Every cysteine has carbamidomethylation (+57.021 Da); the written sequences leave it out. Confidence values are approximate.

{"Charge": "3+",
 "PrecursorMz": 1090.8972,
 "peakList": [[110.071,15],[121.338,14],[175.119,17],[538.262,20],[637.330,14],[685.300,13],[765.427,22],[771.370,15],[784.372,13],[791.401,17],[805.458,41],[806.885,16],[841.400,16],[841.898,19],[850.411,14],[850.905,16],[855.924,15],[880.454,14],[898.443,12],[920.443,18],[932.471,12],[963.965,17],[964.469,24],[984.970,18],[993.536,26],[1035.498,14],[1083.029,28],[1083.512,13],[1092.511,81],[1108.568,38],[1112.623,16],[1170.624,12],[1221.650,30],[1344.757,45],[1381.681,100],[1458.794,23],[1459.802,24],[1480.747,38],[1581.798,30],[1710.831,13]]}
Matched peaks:
175.12	y1
805.46	y7
1344.76	y12
1458.79	y13
771.37	b14^2+
806.89	b15^2+
850.41	b16^2+
963.97	b18^2+
841.40	b16-H2O^2+
841.90	b16-NH3^2+
898.44	b17-NH3^2+
110.07	immonium H
964.47	b18^2+ isotope
1459.80	y13 isotope
Top candidate: VTNNM(ox)QRPGFATHAASINPTELVPYGLSLR - 0.60
Neutral mass: 3269.670 Da

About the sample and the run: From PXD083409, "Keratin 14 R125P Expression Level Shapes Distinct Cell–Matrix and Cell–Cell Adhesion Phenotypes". The sample was prepared from Homo sapiens. Recorded for this sample: material: integrin adhesion complexes from keratinocytes; time: 72 h culture; extract: DTBP-crosslinked integrin adhesion complex isolation, in-gel trypsin digestion. Enzyme used for proteolysis: trypsin. Instrument of acquisition: Q Exactive HF.